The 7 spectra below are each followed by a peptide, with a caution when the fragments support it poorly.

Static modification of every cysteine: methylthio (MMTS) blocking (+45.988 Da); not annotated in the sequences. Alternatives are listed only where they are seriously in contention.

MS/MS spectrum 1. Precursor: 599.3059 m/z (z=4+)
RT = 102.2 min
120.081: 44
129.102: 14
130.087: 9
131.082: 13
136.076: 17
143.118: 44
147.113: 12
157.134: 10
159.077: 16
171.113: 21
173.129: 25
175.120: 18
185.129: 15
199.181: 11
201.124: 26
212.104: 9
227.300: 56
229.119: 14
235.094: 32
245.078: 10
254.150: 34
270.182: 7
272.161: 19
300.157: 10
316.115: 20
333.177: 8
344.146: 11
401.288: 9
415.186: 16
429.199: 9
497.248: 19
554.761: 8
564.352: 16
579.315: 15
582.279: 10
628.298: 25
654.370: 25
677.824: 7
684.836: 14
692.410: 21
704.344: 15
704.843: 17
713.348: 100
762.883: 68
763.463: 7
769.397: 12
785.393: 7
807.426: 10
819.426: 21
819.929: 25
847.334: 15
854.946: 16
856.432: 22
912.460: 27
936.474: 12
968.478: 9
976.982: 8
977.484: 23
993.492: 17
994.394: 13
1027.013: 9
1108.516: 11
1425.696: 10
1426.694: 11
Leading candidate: ASLAVEDALVGLFDHSDHTLQR
ID confidence: high
Also possible: -
Assigned peaks:
120.081: 44 = immonium F
129.102: 14 = unknown
130.087: 9 = unknown
131.082: 13 = a2
136.076: 17 = unknown
143.118: 44 = internal AV-CO
147.113: 12 = unknown
157.134: 10 = internal LA-CO
159.077: 16 = b2
171.113: 21 = internal AV
173.129: 25 = internal SL-CO
175.120: 18 = y1
185.129: 15 = internal LA
199.181: 11 = unknown
201.124: 26 = internal SL
212.104: 9 = unknown
227.300: 56 = unknown
229.119: 14 = internal VE
235.094: 32 = unknown
245.078: 10 = internal ED
254.150: 34 = b3-H2O
270.182: 7 = internal LVG
272.161: 19 = b3
300.157: 10 = internal AVE
316.115: 20 = internal EDA
333.177: 8 = unknown
344.146: 11 = internal VED
401.288: 9 = unknown
415.186: 16 = internal AVED
429.199: 9 = internal EDAL
497.248: 19 = y8++
554.761: 8 = y9++
564.352: 16 = unknown
579.315: 15 = unknown
582.279: 10 = unknown
628.298: 25 = y10++
654.370: 25 = y5
677.824: 7 = unknown
684.836: 14 = y11++
692.410: 21 = unknown
704.344: 15 = y12-H2O++
704.843: 17 = y12-H2O++ 13C
713.348: 100 = y12++
762.883: 68 = y13++
763.463: 7 = unknown
769.397: 12 = y6
785.393: 7 = unknown
807.426: 10 = unknown
819.426: 21 = y14++
819.929: 25 = y14++ 13C
847.334: 15 = unknown
854.946: 16 = y15++
856.432: 22 = y7
912.460: 27 = y16++
936.474: 12 = unknown
968.478: 9 = unknown
976.982: 8 = y17++
977.484: 23 = unknown
993.492: 17 = y8
994.394: 13 = unknown
1027.013: 9 = unknown
1108.516: 11 = y9
1425.696: 10 = y12
1426.694: 11 = y12 13C

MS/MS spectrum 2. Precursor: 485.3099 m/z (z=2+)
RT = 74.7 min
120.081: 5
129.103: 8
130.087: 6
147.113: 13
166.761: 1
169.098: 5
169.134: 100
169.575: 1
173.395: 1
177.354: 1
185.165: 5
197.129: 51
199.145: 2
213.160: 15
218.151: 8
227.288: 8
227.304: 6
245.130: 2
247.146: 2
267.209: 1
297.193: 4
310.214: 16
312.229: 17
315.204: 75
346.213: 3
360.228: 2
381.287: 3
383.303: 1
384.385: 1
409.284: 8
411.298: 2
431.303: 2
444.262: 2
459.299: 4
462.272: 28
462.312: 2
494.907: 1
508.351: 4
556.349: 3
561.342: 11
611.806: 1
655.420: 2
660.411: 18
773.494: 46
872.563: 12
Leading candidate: PVLVVFPAK
ID confidence: high
Also possible: -
Assigned peaks:
120.081: 5 = immonium F
129.103: 8 = y1-H2O
130.087: 6 = y1-NH3
147.113: 13 = y1
166.761: 1 = unknown
169.098: 5 = internal PA
169.134: 100 = a2
169.575: 1 = unknown
173.395: 1 = unknown
177.354: 1 = unknown
185.165: 5 = internal VL-CO
197.129: 51 = b2
199.145: 2 = internal VV
213.160: 15 = internal VL
218.151: 8 = y2
227.288: 8 = unknown
227.304: 6 = unknown
245.130: 2 = internal FP
247.146: 2 = internal VF
267.209: 1 = unknown
297.193: 4 = y3-H2O
310.214: 16 = b3
312.229: 17 = internal VLV
315.204: 75 = y3
346.213: 3 = internal VVF
360.228: 2 = unknown
381.287: 3 = a4
383.303: 1 = unknown
384.385: 1 = unknown
409.284: 8 = b4
411.298: 2 = internal VLVV
431.303: 2 = unknown
444.262: 2 = y4-H2O
459.299: 4 = internal LVVF
462.272: 28 = y4
462.312: 2 = unknown
494.907: 1 = unknown
508.351: 4 = b5
556.349: 3 = unknown
561.342: 11 = y5
611.806: 1 = unknown
655.420: 2 = b6
660.411: 18 = y6
773.494: 46 = y7
872.563: 12 = y8

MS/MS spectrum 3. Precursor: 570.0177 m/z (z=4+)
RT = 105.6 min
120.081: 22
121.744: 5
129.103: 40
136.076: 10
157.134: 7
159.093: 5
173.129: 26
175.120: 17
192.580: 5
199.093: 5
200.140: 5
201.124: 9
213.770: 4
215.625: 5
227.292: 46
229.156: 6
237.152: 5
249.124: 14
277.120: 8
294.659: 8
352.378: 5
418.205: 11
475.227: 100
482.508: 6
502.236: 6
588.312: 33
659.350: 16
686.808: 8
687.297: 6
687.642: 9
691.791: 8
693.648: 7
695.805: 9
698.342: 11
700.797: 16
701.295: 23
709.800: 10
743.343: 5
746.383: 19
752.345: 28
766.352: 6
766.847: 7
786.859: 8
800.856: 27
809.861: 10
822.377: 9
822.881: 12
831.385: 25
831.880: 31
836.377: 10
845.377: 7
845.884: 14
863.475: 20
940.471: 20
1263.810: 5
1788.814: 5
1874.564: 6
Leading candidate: AKEDMLNQLYSSISAIGNER with a calcium ion in place of two protons (+37.947 Da) (unlocalised)
ID confidence: low
Also possible: -
Assigned peaks:
120.081: 22 = unknown
121.744: 5 = unknown
129.103: 40 = unknown
136.076: 10 = immonium Y
157.134: 7 = unknown
159.093: 5 = unknown
173.129: 26 = internal SI-CO
175.120: 17 = y1
192.580: 5 = unknown
199.093: 5 = unknown
200.140: 5 = b2
201.124: 9 = internal SI
213.770: 4 = unknown
215.625: 5 = unknown
227.292: 46 = unknown
229.156: 6 = unknown
237.152: 5 = unknown
249.124: 14 = unknown
277.120: 8 = unknown
294.659: 8 = y5++
352.378: 5 = unknown
418.205: 11 = y3
475.227: 100 = y4
482.508: 6 = unknown
502.236: 6 = unknown
588.312: 33 = y5
659.350: 16 = y6
686.808: 8 = unknown
687.297: 6 = unknown
687.642: 9 = unknown
691.791: 8 = unknown
693.648: 7 = unknown
695.805: 9 = unknown
698.342: 11 = unknown
700.797: 16 = b12-H2O++
701.295: 23 = b12-NH3++
709.800: 10 = b12++
743.343: 5 = unknown
746.383: 19 = y7
752.345: 28 = unknown
766.352: 6 = b13++
766.847: 7 = b13++ 13C
786.859: 8 = unknown
800.856: 27 = b14-H2O++
809.861: 10 = b14++
822.377: 9 = unknown
822.881: 12 = unknown
831.385: 25 = unknown
831.880: 31 = unknown
836.377: 10 = b15-H2O++
845.377: 7 = b15++
845.884: 14 = b15++ 13C
863.475: 20 = unknown
940.471: 20 = unknown
1263.810: 5 = unknown
1788.814: 5 = unknown
1874.564: 6 = unknown

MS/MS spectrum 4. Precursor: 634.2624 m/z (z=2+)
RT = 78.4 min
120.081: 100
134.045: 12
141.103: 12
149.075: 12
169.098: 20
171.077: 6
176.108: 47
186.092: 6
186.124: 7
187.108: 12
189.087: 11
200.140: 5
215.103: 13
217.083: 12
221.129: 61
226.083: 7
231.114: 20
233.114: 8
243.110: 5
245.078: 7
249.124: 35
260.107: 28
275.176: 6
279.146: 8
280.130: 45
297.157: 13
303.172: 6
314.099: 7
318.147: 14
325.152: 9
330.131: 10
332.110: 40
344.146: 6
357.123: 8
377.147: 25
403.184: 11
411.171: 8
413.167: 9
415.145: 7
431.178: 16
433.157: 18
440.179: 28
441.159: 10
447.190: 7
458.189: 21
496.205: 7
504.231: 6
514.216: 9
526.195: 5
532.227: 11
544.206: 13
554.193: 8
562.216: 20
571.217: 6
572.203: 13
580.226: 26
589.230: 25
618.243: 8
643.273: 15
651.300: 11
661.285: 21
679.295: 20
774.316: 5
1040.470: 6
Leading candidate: FTSEDVMQN[Ammonia-loss]VD
ID confidence: low
Also possible: FTSEDVMQ[Ammonia-loss]NVD (very low)
Too few site-determining ions to place the modification firmly.
Assigned peaks (best match):
120.081: 100 = immonium F
134.045: 12 = y1
141.103: 12 = unknown
149.075: 12 = unknown
169.098: 20 = unknown
171.077: 6 = internal TS-H2O
176.108: 47 = unknown
186.092: 6 = unknown
186.124: 7 = unknown
187.108: 12 = unknown
189.087: 11 = internal TS
200.140: 5 = unknown
215.103: 13 = y2-H2O
217.083: 12 = internal SE
221.129: 61 = a2
226.083: 7 = internal QN[Ammonia-loss]
231.114: 20 = b2-H2O
233.114: 8 = y2
243.110: 5 = unknown
245.078: 7 = internal ED
249.124: 35 = b2
260.107: 28 = internal MQ
275.176: 6 = unknown
279.146: 8 = unknown
280.130: 45 = unknown
297.157: 13 = unknown
303.172: 6 = unknown
314.099: 7 = internal SED-H2O
318.147: 14 = b3-H2O
325.152: 9 = internal QN[Ammonia-loss]V
330.131: 10 = y3
332.110: 40 = internal SED
344.146: 6 = internal EDV
357.123: 8 = internal MQN[Ammonia-loss]
377.147: 25 = unknown
403.184: 11 = unknown
411.171: 8 = unknown
413.167: 9 = unknown
415.145: 7 = unknown
431.178: 16 = internal SEDV
433.157: 18 = internal TSED
440.179: 28 = y4-H2O
441.159: 10 = y4-NH3
447.190: 7 = b4-H2O
458.189: 21 = y4
496.205: 7 = unknown
504.231: 6 = unknown
514.216: 9 = unknown
526.195: 5 = unknown
532.227: 11 = unknown
544.206: 13 = unknown
554.193: 8 = unknown
562.216: 20 = b5-H2O
571.217: 6 = y5-H2O
572.203: 13 = y5-NH3
580.226: 26 = b5
589.230: 25 = y5
618.243: 8 = unknown
643.273: 15 = unknown
651.300: 11 = a6
661.285: 21 = b6-H2O
679.295: 20 = b6
774.316: 5 = unknown
1040.470: 6 = unknown

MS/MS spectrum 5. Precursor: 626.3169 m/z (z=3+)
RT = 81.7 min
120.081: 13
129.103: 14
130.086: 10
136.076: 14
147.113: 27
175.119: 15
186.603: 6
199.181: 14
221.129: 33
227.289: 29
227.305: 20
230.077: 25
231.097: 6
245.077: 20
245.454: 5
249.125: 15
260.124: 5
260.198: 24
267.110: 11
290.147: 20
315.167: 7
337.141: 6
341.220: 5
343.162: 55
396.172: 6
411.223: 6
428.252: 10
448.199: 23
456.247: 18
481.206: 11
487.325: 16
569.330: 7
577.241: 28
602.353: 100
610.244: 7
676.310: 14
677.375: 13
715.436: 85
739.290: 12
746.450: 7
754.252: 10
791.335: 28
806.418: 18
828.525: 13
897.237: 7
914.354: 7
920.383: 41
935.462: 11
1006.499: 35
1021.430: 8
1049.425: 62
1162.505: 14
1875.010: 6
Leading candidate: YFHEVDEELIN[Deamidated]NLIK
ID confidence: fairly high
Also possible: -
Assigned peaks:
120.081: 13 = immonium F
129.103: 14 = y1-H2O
130.086: 10 = y1-NH3
136.076: 14 = immonium Y
147.113: 27 = y1
175.119: 15 = unknown
186.603: 6 = unknown
199.181: 14 = unknown
221.129: 33 = unknown
227.289: 29 = unknown
227.305: 20 = unknown
230.077: 25 = internal N[Deamidated]N
231.097: 6 = unknown
245.077: 20 = internal DE
245.454: 5 = unknown
249.125: 15 = unknown
260.124: 5 = unknown
260.198: 24 = y2
267.110: 11 = internal HE
290.147: 20 = unknown
315.167: 7 = unknown
337.141: 6 = unknown
341.220: 5 = internal NLI
343.162: 55 = internal IN[Deamidated]N
396.172: 6 = b6++
411.223: 6 = unknown
428.252: 10 = unknown
448.199: 23 = b3
456.247: 18 = internal LIN[Deamidated]N
481.206: 11 = internal HEVD
487.325: 16 = y4
569.330: 7 = unknown
577.241: 28 = b4
602.353: 100 = y5
610.244: 7 = unknown
676.310: 14 = b5
677.375: 13 = unknown
715.436: 85 = y6
739.290: 12 = unknown
746.450: 7 = unknown
754.252: 10 = unknown
791.335: 28 = b6
806.418: 18 = unknown
828.525: 13 = y7
897.237: 7 = unknown
914.354: 7 = unknown
920.383: 41 = b7
935.462: 11 = unknown
1006.499: 35 = unknown
1021.430: 8 = a8
1049.425: 62 = b8
1162.505: 14 = b9
1875.010: 6 = unknown

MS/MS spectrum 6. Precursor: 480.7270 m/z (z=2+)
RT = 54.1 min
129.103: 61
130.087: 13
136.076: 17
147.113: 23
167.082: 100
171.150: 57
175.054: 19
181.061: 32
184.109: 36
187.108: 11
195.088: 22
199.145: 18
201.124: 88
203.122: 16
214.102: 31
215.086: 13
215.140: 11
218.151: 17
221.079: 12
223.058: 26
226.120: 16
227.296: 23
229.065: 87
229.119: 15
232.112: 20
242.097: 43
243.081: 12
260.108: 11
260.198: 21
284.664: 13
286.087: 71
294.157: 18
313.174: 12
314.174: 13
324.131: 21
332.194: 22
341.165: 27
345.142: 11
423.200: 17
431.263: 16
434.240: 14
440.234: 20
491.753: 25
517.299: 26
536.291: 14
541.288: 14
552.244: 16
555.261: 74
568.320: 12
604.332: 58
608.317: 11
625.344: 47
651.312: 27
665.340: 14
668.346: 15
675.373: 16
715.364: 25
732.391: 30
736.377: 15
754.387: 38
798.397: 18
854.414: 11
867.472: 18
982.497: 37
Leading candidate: MN[Ammonia-loss]GASGAELK
ID confidence: medium
Also possible: -
Assigned peaks:
129.103: 61 = y1-H2O
130.087: 13 = y1-NH3
136.076: 17 = unknown
147.113: 23 = y1
167.082: 100 = unknown
171.150: 57 = unknown
175.054: 19 = unknown
181.061: 32 = unknown
184.109: 36 = unknown
187.108: 11 = unknown
195.088: 22 = unknown
199.145: 18 = unknown
201.124: 88 = unknown
203.122: 16 = unknown
214.102: 31 = unknown
215.086: 13 = unknown
215.140: 11 = unknown
218.151: 17 = unknown
221.079: 12 = unknown
223.058: 26 = unknown
226.120: 16 = unknown
227.296: 23 = unknown
229.065: 87 = b2
229.119: 15 = unknown
232.112: 20 = unknown
242.097: 43 = unknown
243.081: 12 = unknown
260.108: 11 = unknown
260.198: 21 = y2
284.664: 13 = unknown
286.087: 71 = b3
294.157: 18 = y6-NH3++
313.174: 12 = unknown
314.174: 13 = internal AEL
324.131: 21 = unknown
332.194: 22 = unknown
341.165: 27 = unknown
345.142: 11 = internal SGAE
423.200: 17 = unknown
431.263: 16 = unknown
434.240: 14 = unknown
440.234: 20 = unknown
491.753: 25 = unknown
517.299: 26 = y5
536.291: 14 = unknown
541.288: 14 = unknown
552.244: 16 = unknown
555.261: 74 = unknown
568.320: 12 = unknown
604.332: 58 = y6
608.317: 11 = unknown
625.344: 47 = unknown
651.312: 27 = unknown
665.340: 14 = unknown
668.346: 15 = unknown
675.373: 16 = y7
715.364: 25 = y8-NH3
732.391: 30 = y8
736.377: 15 = unknown
754.387: 38 = unknown
798.397: 18 = unknown
854.414: 11 = unknown
867.472: 18 = unknown
982.497: 37 = unknown

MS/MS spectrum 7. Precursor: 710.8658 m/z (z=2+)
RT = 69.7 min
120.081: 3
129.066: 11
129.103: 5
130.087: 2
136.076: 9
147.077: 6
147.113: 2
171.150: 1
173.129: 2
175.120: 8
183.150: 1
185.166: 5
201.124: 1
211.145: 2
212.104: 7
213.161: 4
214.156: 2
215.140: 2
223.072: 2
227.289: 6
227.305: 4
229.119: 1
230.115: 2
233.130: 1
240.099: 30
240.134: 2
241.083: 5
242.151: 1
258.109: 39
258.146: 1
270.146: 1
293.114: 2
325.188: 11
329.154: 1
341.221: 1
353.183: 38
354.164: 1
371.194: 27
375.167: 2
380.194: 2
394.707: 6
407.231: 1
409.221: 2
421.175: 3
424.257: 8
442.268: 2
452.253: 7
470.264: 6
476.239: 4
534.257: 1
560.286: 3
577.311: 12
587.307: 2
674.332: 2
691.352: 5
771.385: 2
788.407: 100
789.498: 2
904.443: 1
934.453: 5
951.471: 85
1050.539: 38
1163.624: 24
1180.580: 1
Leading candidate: EQLVYPNPAAYR
ID confidence: high
Also possible: -
Assigned peaks:
120.081: 3 = unknown
129.066: 11 = unknown
129.103: 5 = unknown
130.087: 2 = unknown
136.076: 9 = immonium Y
147.077: 6 = unknown
147.113: 2 = unknown
171.150: 1 = unknown
173.129: 2 = unknown
175.120: 8 = y1
183.150: 1 = unknown
185.166: 5 = internal LV-CO
201.124: 1 = unknown
211.145: 2 = unknown
212.104: 7 = internal PN
213.161: 4 = internal LV
214.156: 2 = internal QL-CO
215.140: 2 = unknown
223.072: 2 = unknown
227.289: 6 = unknown
227.305: 4 = unknown
229.119: 1 = unknown
230.115: 2 = a2
233.130: 1 = unknown
240.099: 30 = b2-H2O
240.134: 2 = internal PAA
241.083: 5 = b2-NH3
242.151: 1 = internal QL
258.109: 39 = b2
258.146: 1 = unknown
270.146: 1 = unknown
293.114: 2 = unknown
325.188: 11 = unknown
329.154: 1 = unknown
341.221: 1 = internal QLV
353.183: 38 = b3-H2O
354.164: 1 = b3-NH3
371.194: 27 = b3
375.167: 2 = internal YPN
380.194: 2 = internal PNPA
394.707: 6 = y7++
407.231: 1 = unknown
409.221: 2 = y3
421.175: 3 = unknown
424.257: 8 = unknown
442.268: 2 = a4
452.253: 7 = b4-H2O
470.264: 6 = b4
476.239: 4 = y8++
534.257: 1 = unknown
560.286: 3 = y5-NH3
577.311: 12 = y5
587.307: 2 = unknown
674.332: 2 = y6-NH3
691.352: 5 = y6
771.385: 2 = y7-NH3
788.407: 100 = y7
789.498: 2 = unknown
904.443: 1 = unknown
934.453: 5 = y8-NH3
951.471: 85 = y8
1050.539: 38 = y9
1163.624: 24 = y10
1180.580: 1 = unknown

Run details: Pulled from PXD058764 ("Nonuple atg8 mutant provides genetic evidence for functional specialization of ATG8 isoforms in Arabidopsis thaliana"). The sample was prepared from Arabidopsis thaliana. Proteins were cut into peptides with trypsin. The peptide ions were fragmented by HCD; the mass spectrometer was Orbitrap Exploris 480.